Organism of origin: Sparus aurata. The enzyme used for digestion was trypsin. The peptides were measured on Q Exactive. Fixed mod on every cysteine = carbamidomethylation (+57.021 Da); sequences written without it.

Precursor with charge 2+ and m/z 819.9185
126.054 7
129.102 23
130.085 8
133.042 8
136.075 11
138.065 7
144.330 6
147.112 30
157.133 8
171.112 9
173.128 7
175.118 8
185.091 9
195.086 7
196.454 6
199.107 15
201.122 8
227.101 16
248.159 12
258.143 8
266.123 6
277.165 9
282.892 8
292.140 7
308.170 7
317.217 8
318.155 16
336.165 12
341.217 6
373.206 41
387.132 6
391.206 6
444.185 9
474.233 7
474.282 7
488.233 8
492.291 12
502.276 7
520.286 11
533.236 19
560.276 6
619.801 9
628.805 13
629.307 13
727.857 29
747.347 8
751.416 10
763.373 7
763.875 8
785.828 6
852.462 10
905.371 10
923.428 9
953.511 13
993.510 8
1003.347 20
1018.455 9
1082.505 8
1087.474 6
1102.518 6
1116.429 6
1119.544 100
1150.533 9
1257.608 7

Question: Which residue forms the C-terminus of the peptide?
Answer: Lysine, written K.

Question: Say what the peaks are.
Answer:
m/z 147.112: y1
m/z 373.206: y3
m/z 533.236: y4
m/z 923.428: y7
m/z 1119.544: y9
m/z 560.276: y9(2+)
m/z 628.805: y10(2+)
m/z 727.857: y12(2+)
m/z 763.373: y13(2+)
m/z 520.286: b5
m/z 993.510: b9
m/z 129.102: y1-H2O
m/z 130.085: y1-NH3
m/z 258.143: y2-H2O
m/z 1102.518: y9-NH3
m/z 619.801: y10-H2O(2+)
m/z 502.276: b5-H2O
m/z 157.133: a2
m/z 492.291: a5
m/z 171.112: int PT-CO
m/z 199.107: int PT
m/z 227.101: int PE
m/z 318.155: int PTH-H2O
m/z 336.165: int PTH
m/z 387.132: int CPE
m/z 474.233: int PVYN
m/z 747.347: int PVYNIC
m/z 133.042: imm. C(cam)
m/z 136.075: imm. Y
m/z 629.307: y10(2+) iso1
m/z 763.875: y13(2+) iso1

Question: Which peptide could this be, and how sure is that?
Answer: LAPTHPVYNICPEK, 99%

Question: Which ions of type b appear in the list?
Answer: b5 and b9.

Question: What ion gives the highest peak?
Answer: The identity of the m/z 1119.544 peak is y9: the last 9 residues (PVYNICPEK), charge 1+.

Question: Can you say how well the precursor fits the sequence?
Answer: Since the calculated m/z is 819.9191, the error works out to -0.7 ppm.

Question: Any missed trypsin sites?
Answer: No site was missed.